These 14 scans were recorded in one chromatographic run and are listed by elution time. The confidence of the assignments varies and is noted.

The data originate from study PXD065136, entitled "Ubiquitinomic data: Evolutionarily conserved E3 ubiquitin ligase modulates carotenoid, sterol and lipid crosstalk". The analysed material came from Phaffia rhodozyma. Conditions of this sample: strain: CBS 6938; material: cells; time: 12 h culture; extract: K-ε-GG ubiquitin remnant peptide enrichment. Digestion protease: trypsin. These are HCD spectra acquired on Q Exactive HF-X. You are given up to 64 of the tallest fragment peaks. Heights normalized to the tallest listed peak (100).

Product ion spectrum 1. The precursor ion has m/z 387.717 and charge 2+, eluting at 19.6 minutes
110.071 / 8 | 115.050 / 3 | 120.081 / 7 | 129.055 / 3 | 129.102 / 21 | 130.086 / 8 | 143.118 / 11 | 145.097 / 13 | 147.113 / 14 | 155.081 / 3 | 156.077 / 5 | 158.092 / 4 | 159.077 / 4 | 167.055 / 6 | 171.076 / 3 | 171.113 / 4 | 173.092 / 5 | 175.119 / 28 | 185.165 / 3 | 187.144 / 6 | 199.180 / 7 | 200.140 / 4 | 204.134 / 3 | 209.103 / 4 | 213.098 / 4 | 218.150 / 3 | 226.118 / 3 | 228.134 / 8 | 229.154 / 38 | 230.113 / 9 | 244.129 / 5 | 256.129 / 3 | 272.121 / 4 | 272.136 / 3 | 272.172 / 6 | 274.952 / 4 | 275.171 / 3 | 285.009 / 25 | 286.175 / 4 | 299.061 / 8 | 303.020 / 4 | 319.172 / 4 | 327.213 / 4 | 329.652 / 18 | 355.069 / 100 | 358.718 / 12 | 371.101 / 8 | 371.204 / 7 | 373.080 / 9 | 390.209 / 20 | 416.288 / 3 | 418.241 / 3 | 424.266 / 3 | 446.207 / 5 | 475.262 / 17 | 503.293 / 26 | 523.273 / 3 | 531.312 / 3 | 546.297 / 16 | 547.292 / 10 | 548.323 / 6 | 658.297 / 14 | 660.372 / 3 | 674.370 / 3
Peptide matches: {"GGLAGVSGR with an M+1 precursor": 0.80, "something else": 0.20}
Observed mass: 773.419 Da (M+1 peak)
Assignments: 175.119 (y1) | 319.172 (y3) | 418.241 (y4) | 475.262 (y5) | 546.297 (y6) | 115.050 (b2) | 228.134 (b3) | 158.092 (y1-NH3) | 200.140 (a3)

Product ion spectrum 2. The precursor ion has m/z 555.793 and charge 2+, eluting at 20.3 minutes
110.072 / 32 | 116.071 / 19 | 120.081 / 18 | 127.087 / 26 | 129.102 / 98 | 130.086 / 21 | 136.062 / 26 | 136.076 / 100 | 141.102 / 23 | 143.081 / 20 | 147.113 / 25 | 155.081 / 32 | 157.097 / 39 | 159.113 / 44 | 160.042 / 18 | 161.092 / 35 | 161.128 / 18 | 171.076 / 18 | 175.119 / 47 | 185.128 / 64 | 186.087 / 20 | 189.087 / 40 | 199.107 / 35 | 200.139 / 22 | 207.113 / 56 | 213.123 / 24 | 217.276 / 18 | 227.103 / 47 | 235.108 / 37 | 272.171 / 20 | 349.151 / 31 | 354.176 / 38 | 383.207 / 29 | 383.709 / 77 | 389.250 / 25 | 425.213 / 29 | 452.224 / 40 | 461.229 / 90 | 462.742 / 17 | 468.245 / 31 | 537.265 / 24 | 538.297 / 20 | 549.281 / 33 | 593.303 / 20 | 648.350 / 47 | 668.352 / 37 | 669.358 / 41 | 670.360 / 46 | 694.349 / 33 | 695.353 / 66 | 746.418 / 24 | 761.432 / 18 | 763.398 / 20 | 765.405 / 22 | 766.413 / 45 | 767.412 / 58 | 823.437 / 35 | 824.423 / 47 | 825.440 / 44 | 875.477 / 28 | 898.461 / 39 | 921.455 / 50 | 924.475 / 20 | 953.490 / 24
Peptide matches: {"YANIVC(cam)K(gg)K with an M+1 precursor": 0.90}
PTMs: carbamidomethylation on C6 and a diglycine remnant of ubiquitin on K7; Formula: C48H80N14O14S; Protein match: 40s ribosomal protein s18 (A0A0F7SU66); Residues: 101-108; Species: Phaffia rhodozyma; Observed mass: 1109.571 Da (M+1 peak); Residues the ladder does not order: Y1-A2
Assignments: 147.113 (y1) | 389.250 (y2) | 549.281 (y3) | 648.350 (y4) | 761.432 (y5) | 875.477 (y6) | 235.108 (b2) | 349.151 (b3) | 129.102 (y1-H2O) | 130.086 (y1-NH3) | 207.113 (a2) | 136.076 (Y immonium)

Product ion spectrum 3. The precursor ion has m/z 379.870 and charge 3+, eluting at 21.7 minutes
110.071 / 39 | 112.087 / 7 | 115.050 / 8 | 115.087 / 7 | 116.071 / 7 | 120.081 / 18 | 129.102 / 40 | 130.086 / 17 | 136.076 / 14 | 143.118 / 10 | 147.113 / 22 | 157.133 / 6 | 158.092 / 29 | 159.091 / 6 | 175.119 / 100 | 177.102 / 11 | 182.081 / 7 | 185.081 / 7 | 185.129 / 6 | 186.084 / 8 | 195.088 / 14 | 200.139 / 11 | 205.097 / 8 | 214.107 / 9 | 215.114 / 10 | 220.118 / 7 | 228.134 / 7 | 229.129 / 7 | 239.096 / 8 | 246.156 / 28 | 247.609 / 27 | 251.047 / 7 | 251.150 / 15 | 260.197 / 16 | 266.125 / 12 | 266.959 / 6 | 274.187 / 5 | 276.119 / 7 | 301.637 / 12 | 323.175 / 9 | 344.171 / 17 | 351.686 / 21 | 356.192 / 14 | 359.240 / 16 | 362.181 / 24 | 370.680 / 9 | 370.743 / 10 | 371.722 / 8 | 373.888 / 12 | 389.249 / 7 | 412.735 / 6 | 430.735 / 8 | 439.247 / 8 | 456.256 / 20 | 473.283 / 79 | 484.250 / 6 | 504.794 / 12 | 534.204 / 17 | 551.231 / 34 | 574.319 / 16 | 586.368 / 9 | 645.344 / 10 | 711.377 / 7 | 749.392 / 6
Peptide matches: {"HGANNGLNLAR with an M+1 precursor": 0.99}
PTMs: none; Formula: C46H77N19O15; Protein match: Peroxidase (A0A0F7SN55); Residues: 163-173; Species: Phaffia rhodozyma; Observed mass: 1136.588 Da (M+1 peak); Residues the ladder does not order: H1-G2
Assignments: 175.119 (y1) | 246.156 (y2) | 359.240 (y3) | 473.283 (y4) | 586.368 (y5) | 195.088 (b2) | 266.125 (b3) | 247.609 (b5^2) | 551.231 (b6) | 276.119 (b6^2) | 158.092 (y1-NH3) | 229.129 (y2-NH3) | 456.256 (y4-NH3) | 239.096 (b5-NH3^2) | 534.204 (b6-NH3) | 157.133 (internal LA-CO) | 185.129 (internal LA) | 200.139 (internal LN-CO) | 228.134 (internal LN) | 110.071 (H immonium) | 112.087 (R-NH3 immonium)

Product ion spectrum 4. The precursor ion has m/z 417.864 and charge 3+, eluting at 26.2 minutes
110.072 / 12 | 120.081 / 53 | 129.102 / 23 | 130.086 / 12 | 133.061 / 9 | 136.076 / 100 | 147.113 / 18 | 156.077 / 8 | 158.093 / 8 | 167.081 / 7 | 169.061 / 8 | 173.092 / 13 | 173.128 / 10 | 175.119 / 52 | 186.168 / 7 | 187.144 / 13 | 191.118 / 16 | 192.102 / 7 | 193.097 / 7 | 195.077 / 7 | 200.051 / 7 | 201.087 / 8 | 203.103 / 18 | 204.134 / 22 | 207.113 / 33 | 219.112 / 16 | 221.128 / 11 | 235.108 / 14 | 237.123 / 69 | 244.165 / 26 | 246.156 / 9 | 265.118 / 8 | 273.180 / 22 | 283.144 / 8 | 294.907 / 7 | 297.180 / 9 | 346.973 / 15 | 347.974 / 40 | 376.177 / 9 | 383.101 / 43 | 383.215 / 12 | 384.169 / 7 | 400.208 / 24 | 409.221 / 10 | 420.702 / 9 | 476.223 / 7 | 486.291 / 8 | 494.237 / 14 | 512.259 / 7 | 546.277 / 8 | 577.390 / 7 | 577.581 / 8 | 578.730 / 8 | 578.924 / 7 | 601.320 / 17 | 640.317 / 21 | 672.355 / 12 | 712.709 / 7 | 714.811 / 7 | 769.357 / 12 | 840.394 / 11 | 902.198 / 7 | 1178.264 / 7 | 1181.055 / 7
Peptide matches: {"TYFAEQEHRA": 0.98}
PTMs: none; Formula: C55H78N16O18; Protein match: Mov34-domain-containing protein (A0A0F7SNV5); Residues: 69-78; Species: Phaffia rhodozyma; Observed mass: 1250.570 Da; Residues the ladder does not order: T1-Y2, R9-A10
Assignments: 246.156 (y2) | 383.215 (y3) | 512.259 (y4) | 640.317 (y5) | 769.357 (y6) | 840.394 (y7) | 420.702 (y7^2) | 494.237 (y8^2) | 265.118 (b2) | 376.177 (y6-H2O^2) | 237.123 (a2) | 110.072 (H immonium) | 120.081 (F immonium) | 136.076 (Y immonium)

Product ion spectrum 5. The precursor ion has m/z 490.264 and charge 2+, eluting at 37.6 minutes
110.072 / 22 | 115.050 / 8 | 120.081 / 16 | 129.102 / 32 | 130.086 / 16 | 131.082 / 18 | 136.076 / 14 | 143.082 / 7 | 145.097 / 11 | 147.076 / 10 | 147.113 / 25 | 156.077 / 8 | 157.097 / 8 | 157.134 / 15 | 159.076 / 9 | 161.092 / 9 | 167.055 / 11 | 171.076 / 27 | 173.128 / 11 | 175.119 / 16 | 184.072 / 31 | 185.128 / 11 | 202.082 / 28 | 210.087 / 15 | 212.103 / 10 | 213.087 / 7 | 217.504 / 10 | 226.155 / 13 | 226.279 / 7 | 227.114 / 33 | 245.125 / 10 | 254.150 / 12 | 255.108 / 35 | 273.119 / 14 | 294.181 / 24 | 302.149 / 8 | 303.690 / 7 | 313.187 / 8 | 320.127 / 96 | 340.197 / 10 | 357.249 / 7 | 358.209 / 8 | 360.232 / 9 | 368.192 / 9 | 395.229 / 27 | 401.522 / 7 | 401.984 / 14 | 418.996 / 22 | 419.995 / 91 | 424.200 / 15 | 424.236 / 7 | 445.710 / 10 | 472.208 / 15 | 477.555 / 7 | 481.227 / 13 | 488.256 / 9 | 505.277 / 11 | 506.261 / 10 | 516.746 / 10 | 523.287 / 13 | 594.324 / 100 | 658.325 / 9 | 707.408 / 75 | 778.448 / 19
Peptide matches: {"GGSALAQTFK": 0.99}
PTMs: none; Formula: C43H70N12O14; Protein match: Phosphoribosylformylglycinamidine synthase (A0A0F7SFA4); Residues: 959-968; Species: Phaffia rhodozyma; Observed mass: 978.513 Da; Residues the ladder does not order: none
Assignments: 147.113 (y1) | 294.181 (y2) | 395.229 (y3) | 523.287 (y4) | 594.324 (y5) | 707.408 (y6) | 778.448 (y7) | 115.050 (b2) | 202.082 (b3) | 273.119 (b4) | 129.102 (y1-H2O) | 130.086 (y1-NH3) | 505.277 (y4-H2O) | 506.261 (y4-NH3) | 424.236 (y8-H2O^2) | 184.072 (b3-H2O) | 255.108 (b4-H2O) | 368.192 (b5-H2O) | 245.125 (a4) | 313.187 (internal LAQ) | 120.081 (F immonium)

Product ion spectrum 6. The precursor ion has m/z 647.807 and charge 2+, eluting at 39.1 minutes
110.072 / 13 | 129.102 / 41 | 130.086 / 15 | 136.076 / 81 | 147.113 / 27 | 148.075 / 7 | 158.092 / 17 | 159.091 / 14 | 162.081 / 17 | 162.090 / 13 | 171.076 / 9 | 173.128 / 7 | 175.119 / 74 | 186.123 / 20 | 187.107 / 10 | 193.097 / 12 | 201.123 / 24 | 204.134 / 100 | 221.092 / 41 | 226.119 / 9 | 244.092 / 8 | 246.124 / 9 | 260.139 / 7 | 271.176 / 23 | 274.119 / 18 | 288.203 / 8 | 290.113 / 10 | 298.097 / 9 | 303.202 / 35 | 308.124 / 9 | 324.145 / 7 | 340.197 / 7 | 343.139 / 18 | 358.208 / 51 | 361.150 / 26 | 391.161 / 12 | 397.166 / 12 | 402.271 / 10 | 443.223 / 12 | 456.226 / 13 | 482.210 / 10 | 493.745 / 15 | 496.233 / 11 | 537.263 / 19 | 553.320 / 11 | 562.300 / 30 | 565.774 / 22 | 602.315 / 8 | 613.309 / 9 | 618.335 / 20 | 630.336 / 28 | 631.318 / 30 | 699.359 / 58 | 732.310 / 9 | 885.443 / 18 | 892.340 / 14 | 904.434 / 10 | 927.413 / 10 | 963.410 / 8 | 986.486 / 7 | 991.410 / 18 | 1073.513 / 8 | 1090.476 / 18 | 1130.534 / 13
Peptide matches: {"YGSTWHC(cam)VVGK with an M+1 precursor": 0.99}
PTMs: carbamidomethylation on C7; Formula: C58H84N16O16S; Protein match: Dynein light chain (A0A0F7SFA0); Residues: 88-98; Species: Phaffia rhodozyma; Observed mass: 1293.599 Da (M+1 peak); Residues the ladder does not order: none
Assignments: 147.113 (y1) | 204.134 (y2) | 303.202 (y3) | 402.271 (y4) | 562.300 (y5) | 699.359 (y6) | 885.443 (y7) | 443.223 (y7^2) | 986.486 (y8) | 493.745 (y8^2) | 1073.513 (y9) | 537.263 (y9^2) | 1130.534 (y10) | 565.774 (y10^2) | 221.092 (b2) | 308.124 (b3) | 732.310 (b6) | 892.340 (b7) | 991.410 (b8) | 1090.476 (b9) | 129.102 (y1-H2O) | 130.086 (y1-NH3) | 186.123 (y2-H2O) | 187.107 (y2-NH3) | 290.113 (b3-H2O) | 391.161 (b4-H2O) | 193.097 (a2) | 963.410 (a8) | 298.097 (internal HC(cam)) | 324.145 (internal WH) | 397.166 (internal HC(cam)V) | 496.233 (internal HC(cam)VV) | 110.072 (H immonium) | 136.076 (Y immonium) | 159.091 (W immonium)

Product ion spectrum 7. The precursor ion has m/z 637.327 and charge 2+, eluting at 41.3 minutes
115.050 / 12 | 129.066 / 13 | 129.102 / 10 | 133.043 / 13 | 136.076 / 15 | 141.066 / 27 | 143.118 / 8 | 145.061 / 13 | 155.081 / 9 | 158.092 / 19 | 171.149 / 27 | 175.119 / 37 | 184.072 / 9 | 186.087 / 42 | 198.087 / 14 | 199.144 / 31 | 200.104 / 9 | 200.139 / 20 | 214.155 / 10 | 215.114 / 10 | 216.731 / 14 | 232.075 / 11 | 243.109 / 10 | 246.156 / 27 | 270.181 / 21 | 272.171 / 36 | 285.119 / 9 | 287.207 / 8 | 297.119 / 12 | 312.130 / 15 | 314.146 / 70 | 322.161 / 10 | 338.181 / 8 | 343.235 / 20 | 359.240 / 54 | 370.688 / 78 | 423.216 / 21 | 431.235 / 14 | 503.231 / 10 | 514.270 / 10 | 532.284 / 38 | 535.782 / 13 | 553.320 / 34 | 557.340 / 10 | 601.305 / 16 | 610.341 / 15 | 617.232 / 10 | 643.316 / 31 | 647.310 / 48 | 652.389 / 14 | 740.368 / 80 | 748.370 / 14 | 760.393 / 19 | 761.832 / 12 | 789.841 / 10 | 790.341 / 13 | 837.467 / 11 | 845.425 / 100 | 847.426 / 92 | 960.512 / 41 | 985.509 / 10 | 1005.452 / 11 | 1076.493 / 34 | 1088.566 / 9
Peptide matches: {"NAQISIN(deam)NSVGR": 0.98}
PTMs: deamidation on N7; Formula: C51H88N18O20; Protein match: non-chaperonin molecular chaperone ATPase (A0A0F7ST05); Residues: 502-513; Species: Phaffia rhodozyma; Observed mass: 1272.639 Da; Residues the ladder does not order: N1-A2, N8-G11
Assignments: 175.119 (y1) | 532.284 (y5) | 647.310 (y6) | 760.393 (y7) | 847.426 (y8) | 960.512 (y9) | 1088.566 (y10) | 186.087 (b2) | 314.146 (b3) | 215.114 (y2-NH3) | 535.782 (y10-H2O^2) | 297.119 (b3-NH3) | 158.092 (a2)

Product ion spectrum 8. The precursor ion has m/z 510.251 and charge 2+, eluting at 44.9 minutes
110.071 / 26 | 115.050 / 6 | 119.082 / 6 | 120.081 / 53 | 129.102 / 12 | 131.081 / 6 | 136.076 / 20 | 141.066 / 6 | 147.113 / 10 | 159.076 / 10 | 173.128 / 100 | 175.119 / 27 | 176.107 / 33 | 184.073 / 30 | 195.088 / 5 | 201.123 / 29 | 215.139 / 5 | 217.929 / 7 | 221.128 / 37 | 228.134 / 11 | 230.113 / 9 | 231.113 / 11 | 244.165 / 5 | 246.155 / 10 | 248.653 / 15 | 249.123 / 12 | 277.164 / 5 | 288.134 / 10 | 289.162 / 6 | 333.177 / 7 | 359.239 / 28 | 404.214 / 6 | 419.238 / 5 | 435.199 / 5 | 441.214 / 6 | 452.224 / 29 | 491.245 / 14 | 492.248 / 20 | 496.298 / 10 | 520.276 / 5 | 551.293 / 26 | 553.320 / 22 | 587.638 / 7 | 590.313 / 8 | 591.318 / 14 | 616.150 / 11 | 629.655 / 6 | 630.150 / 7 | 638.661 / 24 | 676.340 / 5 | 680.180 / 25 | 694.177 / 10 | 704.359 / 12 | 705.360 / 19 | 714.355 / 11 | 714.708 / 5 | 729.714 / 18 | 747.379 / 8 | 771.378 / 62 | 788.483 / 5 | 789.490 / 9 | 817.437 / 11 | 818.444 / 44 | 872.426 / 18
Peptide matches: {"FTGYVYGGR": 0.99}
PTMs: none; Formula: C48H66N12O13; Protein match: Rna-binding domain-containing protein (A0A0F7SK99); Residues: 473-481; Species: Phaffia rhodozyma; Observed mass: 1018.487 Da; Residues the ladder does not order: none
Assignments: 175.119 (y1) | 289.162 (y3) | 452.224 (y4) | 551.293 (y5) | 714.355 (y6) | 771.378 (y7) | 872.426 (y8) | 249.123 (b2) | 435.199 (y4-NH3) | 231.113 (b2-H2O) | 288.134 (b3-H2O) | 221.128 (a2) | 120.081 (F immonium) | 136.076 (Y immonium)

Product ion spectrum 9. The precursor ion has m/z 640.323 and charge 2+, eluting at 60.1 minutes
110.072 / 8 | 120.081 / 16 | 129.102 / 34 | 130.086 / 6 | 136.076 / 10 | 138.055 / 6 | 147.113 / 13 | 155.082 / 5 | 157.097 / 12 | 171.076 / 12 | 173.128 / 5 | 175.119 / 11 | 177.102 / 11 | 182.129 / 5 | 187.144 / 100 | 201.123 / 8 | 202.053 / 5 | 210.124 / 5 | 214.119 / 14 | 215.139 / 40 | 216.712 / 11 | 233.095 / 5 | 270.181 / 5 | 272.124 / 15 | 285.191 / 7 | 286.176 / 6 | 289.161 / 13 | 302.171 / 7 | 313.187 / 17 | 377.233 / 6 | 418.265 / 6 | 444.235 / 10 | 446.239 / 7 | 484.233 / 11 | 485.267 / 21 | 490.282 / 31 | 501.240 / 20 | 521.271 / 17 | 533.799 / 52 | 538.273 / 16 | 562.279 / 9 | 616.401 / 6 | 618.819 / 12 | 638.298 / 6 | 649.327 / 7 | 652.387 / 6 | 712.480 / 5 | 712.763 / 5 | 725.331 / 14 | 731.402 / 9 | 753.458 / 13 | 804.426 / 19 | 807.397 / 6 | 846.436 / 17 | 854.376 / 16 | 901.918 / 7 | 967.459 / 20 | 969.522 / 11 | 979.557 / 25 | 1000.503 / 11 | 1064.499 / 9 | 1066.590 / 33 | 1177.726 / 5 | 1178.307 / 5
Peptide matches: {"(carb)-IGVLESHPDGGR": 0.85, "something else": 0.15}
PTMs: carbamylation on the N-terminus; Formula: C53H86N18O19; Protein match: 40s ribosomal protein s19 (A0A0F7SGS6); Residues: 108-119; Species: Phaffia rhodozyma; Observed mass: 1278.631 Da; Residues the ladder does not order: P8-D9
Assignments: 175.119 (y1) | 289.161 (y3) | 501.240 (y5) | 638.298 (y6) | 725.331 (y7) | 854.376 (y8) | 967.459 (y9) | 484.233 (y9^2) | 562.279 (y11^2) | 157.097 (b1) | 214.119 (b2) | 313.187 (b3) | 129.102 (a1) | 285.191 (a3) | 270.181 (internal GVL) | 110.072 (H immonium)

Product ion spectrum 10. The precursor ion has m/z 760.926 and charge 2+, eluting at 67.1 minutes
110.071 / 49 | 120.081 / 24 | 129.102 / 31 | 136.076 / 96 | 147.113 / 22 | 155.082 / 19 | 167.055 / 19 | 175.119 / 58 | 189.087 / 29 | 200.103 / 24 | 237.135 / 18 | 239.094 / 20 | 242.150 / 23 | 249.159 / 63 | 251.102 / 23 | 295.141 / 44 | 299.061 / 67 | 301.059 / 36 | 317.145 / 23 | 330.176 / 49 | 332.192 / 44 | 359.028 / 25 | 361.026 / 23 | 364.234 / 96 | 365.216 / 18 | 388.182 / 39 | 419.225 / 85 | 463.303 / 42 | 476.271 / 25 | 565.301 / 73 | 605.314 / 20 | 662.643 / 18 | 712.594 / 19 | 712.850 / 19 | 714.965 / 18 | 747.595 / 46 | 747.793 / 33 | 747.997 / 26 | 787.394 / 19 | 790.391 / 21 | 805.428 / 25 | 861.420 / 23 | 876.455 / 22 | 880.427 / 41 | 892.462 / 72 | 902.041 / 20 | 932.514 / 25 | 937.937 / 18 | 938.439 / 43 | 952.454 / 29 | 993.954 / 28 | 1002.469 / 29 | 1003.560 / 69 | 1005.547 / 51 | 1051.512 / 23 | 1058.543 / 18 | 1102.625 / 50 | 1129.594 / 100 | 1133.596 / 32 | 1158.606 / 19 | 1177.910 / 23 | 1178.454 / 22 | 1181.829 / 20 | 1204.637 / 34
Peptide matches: {"ILHVSGPLDAVSK(gg)A": 0.85, "something else": 0.15}
PTMs: a diglycine remnant of ubiquitin on K13; Formula: C67H113N19O21; Protein match: PolyC-binding proteins alphaCP-1 and related KH domain proteins (A0A0F7SRG1); Residues: 164-177; Species: Phaffia rhodozyma; Observed mass: 1519.837 Da; Residues the ladder does not order: I1-H3, S5-D9, K13-A14
Assignments: 332.192 (y2) | 419.225 (y3) | 1058.543 (y10) | 364.234 (b3) | 463.303 (b4) | 932.514 (b9) | 1003.560 (b10) | 1102.625 (b11) | 110.071 (H immonium)

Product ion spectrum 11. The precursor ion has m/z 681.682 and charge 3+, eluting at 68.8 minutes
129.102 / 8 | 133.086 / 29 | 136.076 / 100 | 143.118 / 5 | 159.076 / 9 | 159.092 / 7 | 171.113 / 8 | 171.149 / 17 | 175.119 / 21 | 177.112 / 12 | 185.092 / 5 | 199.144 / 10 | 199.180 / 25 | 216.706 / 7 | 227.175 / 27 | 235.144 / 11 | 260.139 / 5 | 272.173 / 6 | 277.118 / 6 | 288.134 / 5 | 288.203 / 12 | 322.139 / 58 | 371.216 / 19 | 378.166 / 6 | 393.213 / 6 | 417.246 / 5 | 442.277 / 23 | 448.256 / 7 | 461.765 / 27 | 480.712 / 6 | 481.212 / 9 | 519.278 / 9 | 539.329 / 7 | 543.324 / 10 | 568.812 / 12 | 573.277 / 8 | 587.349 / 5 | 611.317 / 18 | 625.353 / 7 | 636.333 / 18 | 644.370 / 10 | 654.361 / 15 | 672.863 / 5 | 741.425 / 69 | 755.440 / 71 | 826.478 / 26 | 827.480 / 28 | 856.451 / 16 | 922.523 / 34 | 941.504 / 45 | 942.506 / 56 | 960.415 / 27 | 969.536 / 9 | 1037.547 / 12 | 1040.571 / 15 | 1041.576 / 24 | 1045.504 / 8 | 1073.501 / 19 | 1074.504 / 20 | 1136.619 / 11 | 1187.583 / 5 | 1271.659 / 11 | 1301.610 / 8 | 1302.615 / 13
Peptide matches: {"TRWESENGLLDPTTPVAR with an M+1 precursor": 0.99}
PTMs: none; Formula: C88H140N26O30; Protein match: Phosphatidylethanolamine binding protein (A0A0F7SSZ6); Residues: 137-154; Species: Phaffia rhodozyma; Observed mass: 2042.024 Da (M+1 peak); Residues the ladder does not order: T1-E4, S5-G8, P15-A17
Assignments: 175.119 (y1) | 442.277 (y4) | 543.324 (y5) | 644.370 (y6) | 741.425 (y7) | 371.216 (y7^2) | 856.451 (y8) | 969.536 (y9) | 573.277 (b4) | 960.415 (b8) | 480.712 (b8^2) | 1073.501 (b9) | 1301.610 (b11) | 1045.504 (a9) | 159.092 (W immonium) | 481.212 (b8^2+i) | 1074.504 (b9+i) | 1302.615 (b11+i)

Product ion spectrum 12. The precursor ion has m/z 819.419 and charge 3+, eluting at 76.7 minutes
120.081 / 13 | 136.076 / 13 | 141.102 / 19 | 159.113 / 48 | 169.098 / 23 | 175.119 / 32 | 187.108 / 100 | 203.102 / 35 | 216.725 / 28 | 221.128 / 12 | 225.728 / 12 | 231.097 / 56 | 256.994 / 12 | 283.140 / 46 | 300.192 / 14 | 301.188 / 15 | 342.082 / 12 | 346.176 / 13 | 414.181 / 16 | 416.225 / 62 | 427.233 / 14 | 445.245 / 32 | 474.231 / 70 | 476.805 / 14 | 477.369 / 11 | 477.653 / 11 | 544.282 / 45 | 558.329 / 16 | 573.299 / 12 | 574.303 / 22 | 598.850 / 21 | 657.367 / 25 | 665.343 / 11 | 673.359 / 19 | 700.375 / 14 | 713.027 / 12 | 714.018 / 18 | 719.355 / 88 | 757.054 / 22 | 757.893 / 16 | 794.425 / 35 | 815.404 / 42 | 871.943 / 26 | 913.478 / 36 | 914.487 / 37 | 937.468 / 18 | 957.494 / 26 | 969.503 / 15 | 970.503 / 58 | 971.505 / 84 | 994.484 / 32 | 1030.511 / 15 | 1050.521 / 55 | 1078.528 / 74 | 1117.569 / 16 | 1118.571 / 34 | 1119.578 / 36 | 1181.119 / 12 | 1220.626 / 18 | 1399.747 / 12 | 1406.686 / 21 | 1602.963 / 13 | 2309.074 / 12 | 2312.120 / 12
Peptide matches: {"SVIPANMLDDK(gg)TVYHIQPSGR with an M+1 precursor": 0.99}
PTMs: a diglycine remnant of ubiquitin on K11; Formula: C106H171N31O34S; Protein match: S-adenosylmethionine synthase (A0A0F7SXZ6); Residues: 225-245; Species: Phaffia rhodozyma; Observed mass: 2455.235 Da (M+1 peak); Residues the ladder does not order: S1-V2, P4-A5, K11-V13, P18-G20
Assignments: 175.119 (y1) | 416.225 (y4) | 544.282 (y5) | 657.367 (y6) | 794.425 (y7) | 957.494 (y8) | 1399.747 (y11) | 700.375 (y11^2) | 757.893 (y12^2) | 815.404 (y13^2) | 871.943 (y14^2) | 937.468 (y15^2) | 994.484 (y16^2) | 1078.528 (y18^2) | 719.355 (y18^3) | 757.054 (y19^3) | 187.108 (b2) | 300.192 (b3) | 169.098 (b2-H2O) | 159.113 (a2) | 283.140 (internal PAN) | 414.181 (internal PANM) | 136.076 (Y immonium)

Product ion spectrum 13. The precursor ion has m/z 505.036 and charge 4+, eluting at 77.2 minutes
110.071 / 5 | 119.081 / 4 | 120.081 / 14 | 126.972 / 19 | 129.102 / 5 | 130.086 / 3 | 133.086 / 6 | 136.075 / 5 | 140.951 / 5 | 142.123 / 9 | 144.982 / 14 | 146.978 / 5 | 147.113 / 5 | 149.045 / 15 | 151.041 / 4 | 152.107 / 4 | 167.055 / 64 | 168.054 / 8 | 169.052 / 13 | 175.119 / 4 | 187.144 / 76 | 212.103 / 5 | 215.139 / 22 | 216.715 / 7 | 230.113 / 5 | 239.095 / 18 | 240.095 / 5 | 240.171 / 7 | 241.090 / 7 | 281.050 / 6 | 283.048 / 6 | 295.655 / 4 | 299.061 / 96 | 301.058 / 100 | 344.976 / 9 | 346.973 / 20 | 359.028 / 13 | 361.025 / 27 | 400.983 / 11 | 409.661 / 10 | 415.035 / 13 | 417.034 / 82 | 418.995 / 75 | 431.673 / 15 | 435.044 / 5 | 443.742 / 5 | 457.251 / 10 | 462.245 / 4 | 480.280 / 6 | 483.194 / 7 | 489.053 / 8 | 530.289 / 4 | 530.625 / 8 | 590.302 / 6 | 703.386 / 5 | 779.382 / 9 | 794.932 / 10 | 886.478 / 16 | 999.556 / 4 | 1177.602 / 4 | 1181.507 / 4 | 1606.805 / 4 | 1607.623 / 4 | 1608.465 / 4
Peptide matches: {"TLLTPNLHQLPTAHYGLK": 0.90}
PTMs: none; Formula: C93H149N25O25; Protein match: Lysine--tRNA ligase (A0A0F7SKV8); Residues: 201-218; Species: Phaffia rhodozyma; Observed mass: 2016.115 Da; Residues the ladder does not order: T1-L2, L3-T4, P5-Q9, P11-H14, Y15-L17
Assignments: 147.113 (y1) | 480.280 (y4) | 886.478 (y8) | 443.742 (y8^2) | 999.556 (y9) | 794.932 (y14^2) | 530.289 (y14^3) | 215.139 (b2) | 129.102 (y1-H2O) | 130.086 (y1-NH3) | 187.144 (a2) | 110.071 (H immonium) | 136.075 (Y immonium)

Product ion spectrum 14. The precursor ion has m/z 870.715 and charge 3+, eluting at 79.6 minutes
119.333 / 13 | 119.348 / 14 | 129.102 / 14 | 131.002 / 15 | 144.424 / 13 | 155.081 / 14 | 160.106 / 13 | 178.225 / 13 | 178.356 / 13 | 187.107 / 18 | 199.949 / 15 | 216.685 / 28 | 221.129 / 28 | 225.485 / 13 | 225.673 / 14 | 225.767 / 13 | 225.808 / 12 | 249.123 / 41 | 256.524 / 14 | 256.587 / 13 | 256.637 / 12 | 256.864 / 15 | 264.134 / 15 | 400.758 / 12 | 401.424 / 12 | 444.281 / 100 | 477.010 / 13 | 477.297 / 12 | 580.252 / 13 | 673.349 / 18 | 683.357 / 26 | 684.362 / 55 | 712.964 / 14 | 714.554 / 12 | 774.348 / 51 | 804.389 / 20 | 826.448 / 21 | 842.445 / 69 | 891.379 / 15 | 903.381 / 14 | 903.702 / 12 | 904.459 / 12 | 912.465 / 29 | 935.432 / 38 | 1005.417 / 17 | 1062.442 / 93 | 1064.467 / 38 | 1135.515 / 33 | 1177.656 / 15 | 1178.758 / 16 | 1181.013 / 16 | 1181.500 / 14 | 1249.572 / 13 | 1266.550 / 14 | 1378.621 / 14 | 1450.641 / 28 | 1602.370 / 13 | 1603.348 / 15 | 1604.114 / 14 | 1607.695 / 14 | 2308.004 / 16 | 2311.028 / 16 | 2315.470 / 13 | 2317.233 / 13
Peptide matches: {"GMAERMQSGGGPPSMAEMMNDPSLK with an M+1 precursor": 0.90}
PTMs: none; Formula: C104H173N31O37S5; Protein match: TPR repeat-containing protein (A0A0F7SEX5); Residues: 311-335; Species: Phaffia rhodozyma; Observed mass: 2609.123 Da (M+1 peak); Residues the ladder does not order: G1-S8, P13-S14, N20-D21, P22-K25
Assignments: 444.281 (y4) | 673.349 (y6) | 804.389 (y7) | 935.432 (y8) | 1064.467 (y9) | 1135.515 (y10) | 1266.550 (y11) | 1450.641 (y13) | 774.348 (y14^2) | 891.379 (b8) | 1005.417 (b10) | 1062.442 (b11) | 580.252 (b12^2) | 903.381 (b18^2) | 129.102 (y1-H2O)